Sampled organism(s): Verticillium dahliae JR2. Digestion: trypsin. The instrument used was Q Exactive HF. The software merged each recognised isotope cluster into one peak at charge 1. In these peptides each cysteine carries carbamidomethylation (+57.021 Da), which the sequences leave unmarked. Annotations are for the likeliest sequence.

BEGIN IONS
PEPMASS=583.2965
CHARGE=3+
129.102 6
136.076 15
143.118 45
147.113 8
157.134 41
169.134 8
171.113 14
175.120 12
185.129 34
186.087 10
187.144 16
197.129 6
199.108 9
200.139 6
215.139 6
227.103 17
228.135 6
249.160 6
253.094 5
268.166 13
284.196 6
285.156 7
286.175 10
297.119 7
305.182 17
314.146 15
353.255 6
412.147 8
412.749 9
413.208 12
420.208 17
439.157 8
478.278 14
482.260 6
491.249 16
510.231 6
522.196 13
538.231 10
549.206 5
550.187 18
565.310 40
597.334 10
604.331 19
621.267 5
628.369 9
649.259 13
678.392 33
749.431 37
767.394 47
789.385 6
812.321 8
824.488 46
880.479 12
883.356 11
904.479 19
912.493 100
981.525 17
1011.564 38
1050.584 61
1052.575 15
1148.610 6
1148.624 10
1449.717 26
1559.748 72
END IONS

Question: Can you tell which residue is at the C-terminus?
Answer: Arginine, symbol R.

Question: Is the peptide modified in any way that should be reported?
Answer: Yes, the peptide bears deamidation on N6.

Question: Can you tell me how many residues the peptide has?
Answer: It contains 16 residues.

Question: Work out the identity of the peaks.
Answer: 175.12 [y1 +R], 478.28 [y4 +GFV], 565.31 [y5 +S], 678.39 [y6 +L], 749.43 [y7 +A], 912.49 [y8 +Y], 1011.56 [y9 +V], 1148.62 [y10 +H], 1449.72 [y13 +GEN(deam)], 789.39 [y14(2+) +Q], 171.11 [b2 +AV], 1559.75 [y14-H2O], 143.12 [a2], 157.13 [internal AL-CO], 185.13 [internal AL], 186.09 [internal QG], 200.14 [internal VQ-CO], 228.14 [internal VQ], 253.09 [internal N(deam)H], 285.16 [internal VQG], 439.16 [internal GEN(deam)H], 136.08 [Y immonium]

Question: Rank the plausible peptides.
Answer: AVQGEN(deam)HVYALSGFVR (85%); AVQ(deam)GENHVYALSGFVR (10%)
Localization is not certain.

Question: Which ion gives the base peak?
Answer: Identity of m/z 912.493: y8 - the last 8 residues (YALSGFVR), charge 1+.

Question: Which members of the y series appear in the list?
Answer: y1, y4, y5, y6, y7, y8, y9, y10, y13 and y14.

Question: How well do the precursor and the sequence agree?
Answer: The calculated value is m/z 583.2969, and the resulting error is -0.7 ppm.

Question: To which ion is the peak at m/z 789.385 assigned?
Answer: That's y14(2+) at m/z 789.385, in other words the last 14 residues (QGENHVYALSGFVR), charge 2+.